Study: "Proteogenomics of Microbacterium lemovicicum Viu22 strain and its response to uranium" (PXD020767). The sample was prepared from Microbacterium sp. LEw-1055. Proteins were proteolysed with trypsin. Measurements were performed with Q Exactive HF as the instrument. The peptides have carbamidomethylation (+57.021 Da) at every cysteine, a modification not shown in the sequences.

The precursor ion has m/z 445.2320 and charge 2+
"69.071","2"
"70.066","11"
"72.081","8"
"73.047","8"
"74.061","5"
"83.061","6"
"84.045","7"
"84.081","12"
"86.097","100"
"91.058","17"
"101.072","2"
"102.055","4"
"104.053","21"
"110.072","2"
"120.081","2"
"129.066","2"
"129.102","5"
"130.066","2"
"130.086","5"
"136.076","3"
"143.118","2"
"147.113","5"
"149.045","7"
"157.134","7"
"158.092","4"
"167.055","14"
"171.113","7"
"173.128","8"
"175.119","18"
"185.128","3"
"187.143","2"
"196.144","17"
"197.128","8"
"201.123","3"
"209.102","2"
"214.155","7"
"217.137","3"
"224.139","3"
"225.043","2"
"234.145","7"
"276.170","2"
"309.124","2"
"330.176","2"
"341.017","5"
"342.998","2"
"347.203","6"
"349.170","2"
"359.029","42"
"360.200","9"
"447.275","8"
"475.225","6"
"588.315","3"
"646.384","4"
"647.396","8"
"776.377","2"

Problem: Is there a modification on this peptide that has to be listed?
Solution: Nope.

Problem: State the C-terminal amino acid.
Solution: The residue is arginine (R).

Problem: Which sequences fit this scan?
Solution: LGMLDGQR - firm, 99%

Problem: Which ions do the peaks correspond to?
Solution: immonium L/I = 86.097, immonium M = 104.053, y1 = 175.119, y3 = 360.200, b2 = 171.113, immonium Q-NH3 = 84.045, y4 = 475.225, y1-NH3 = 158.092, y5 = 588.315, immonium Q = 101.072, a2 = 143.118, y7 = 776.377

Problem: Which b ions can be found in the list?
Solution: b2.

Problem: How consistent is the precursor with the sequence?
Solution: Error +0.8 ppm vs. calculated m/z 445.2316.